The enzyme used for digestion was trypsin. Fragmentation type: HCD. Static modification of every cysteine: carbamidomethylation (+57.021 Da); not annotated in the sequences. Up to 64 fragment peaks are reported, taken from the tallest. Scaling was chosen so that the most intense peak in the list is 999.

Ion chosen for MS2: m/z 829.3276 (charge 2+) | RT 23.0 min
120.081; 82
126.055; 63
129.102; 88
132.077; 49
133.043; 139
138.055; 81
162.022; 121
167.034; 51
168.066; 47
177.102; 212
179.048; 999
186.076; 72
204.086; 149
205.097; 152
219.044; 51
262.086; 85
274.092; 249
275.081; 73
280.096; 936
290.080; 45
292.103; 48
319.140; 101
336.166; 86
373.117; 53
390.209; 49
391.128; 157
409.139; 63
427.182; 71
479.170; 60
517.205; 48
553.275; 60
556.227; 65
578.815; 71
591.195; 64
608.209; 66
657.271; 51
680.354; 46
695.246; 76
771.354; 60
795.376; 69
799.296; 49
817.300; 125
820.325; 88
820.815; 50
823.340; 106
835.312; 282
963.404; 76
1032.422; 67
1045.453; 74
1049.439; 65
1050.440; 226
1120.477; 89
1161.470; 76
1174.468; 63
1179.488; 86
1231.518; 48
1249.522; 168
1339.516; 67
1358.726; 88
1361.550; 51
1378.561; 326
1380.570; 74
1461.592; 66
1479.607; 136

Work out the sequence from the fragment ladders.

The precursor at m/z 829.3276, charge 2+, has a neutral mass of 1656.641 Da.

y series | from C-terminus | start H2O + H+ (19.018):
y1 179.048: +160.030 = C(+57.02)
y2 280.096: +101.048 = T
y3 409.139: +129.043 = E
y ion 835.312: +426.173 = an open gap
y ion 963.404: +128.092 = K
y ion 1050.440: +87.036 = S
y ion 1179.488: +129.048 = E
y ion 1339.516: +160.028 = C(+57.02)
Going from the last y ion to the whole peptide (MH+): 318.13 = an open gap

b series, N-terminal residue first, counted from a proton (1.007):
b2 205.097: +204.090 = a gap that could be F + G
b3 319.140: +114.043 = N
b4 479.170: +160.030 = C(+57.02)
b5 608.209: +129.039 = E
b6 695.246: +87.037 = S
b7 823.340: +128.094 = K
b9 1049.439: +226.099 = a gap that could be E + P
b10 1120.477: +71.038 = A
b11 1249.522: +129.045 = E
b12 1378.561: +129.039 = E
b13 1479.607: +101.046 = T
Delta mass, final b ion to full peptide (MH+ minus water): 160.03 = C(+57.02)

Combined: (204.090 Da)NCESK(226.099 Da)AEETC. These steps give only the mass of each gap.

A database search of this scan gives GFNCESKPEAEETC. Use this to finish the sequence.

GF weighs 204.090, for the gap of 204.090.
PE weighs 226.095, for the gap of 226.099.
Peptide mass: 1656.640 Da (calculated).

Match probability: 99%
Peak assignments: 179.048 [y1]; 280.096 [y2]; 1378.561 [b12]; 835.312 [y7]; 1050.440 [y9]; 177.102 [a2]; 1249.522 [b11]; 391.128 [y3-H2O]; 205.097 [b2]; 133.043 [imm(C(cam))]; 1479.607 [b13]; 817.300 [y7-H2O]; 823.340 [b7]; 319.140 [b3]; 1120.477 [b10]; 820.325 [prec-H2O++]; 1179.488 [y10]; 262.086 [y2-H2O]; 120.081 [imm(F)]; 695.246 [b6]; 1161.470 [y10-H2O]; 963.404 [y8]; 275.081 [int(NC)]; 427.182 [int(PEAE)]; 1339.516 [y11]; 608.209 [b5]; 1461.592 [b13-H2O]; 1049.439 [b9]; 556.227 [int(PEAEE)]; 409.139 [y3]; 479.170 [b4]; 657.271 [int(PEAEET)]; 820.815 [prec-NH3++]; 517.205 [y9-NH3++]; 290.080 [int(CE)]